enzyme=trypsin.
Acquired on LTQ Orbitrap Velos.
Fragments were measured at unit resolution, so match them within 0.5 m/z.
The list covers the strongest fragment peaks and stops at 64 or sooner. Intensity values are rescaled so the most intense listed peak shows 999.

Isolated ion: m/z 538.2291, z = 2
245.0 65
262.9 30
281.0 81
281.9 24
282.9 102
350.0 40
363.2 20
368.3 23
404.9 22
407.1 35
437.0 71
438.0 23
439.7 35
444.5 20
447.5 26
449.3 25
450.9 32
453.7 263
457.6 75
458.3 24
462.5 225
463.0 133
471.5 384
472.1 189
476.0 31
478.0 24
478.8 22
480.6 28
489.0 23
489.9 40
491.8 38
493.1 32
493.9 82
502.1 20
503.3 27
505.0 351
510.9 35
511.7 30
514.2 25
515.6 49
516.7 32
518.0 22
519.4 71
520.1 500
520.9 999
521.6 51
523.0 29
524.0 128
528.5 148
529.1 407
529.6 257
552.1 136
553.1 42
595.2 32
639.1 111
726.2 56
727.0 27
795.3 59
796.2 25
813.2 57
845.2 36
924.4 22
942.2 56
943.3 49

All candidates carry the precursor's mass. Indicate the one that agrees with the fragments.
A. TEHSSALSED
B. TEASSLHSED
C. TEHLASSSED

Option C, TEHLASSSED.

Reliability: 99%
Fragment annotation: y2-H2O 245.0; y2 262.9; y4 437.0; y4+i 438.0; b4-H2O 463.0; b9²⁺ 471.5; y5 524.0; parent-H2O²⁺ 529.1; b5 552.1; b5+i 553.1; b6 639.1; b7 726.2; b7+i 727.0; b8 813.2; y8 845.2; b9 942.2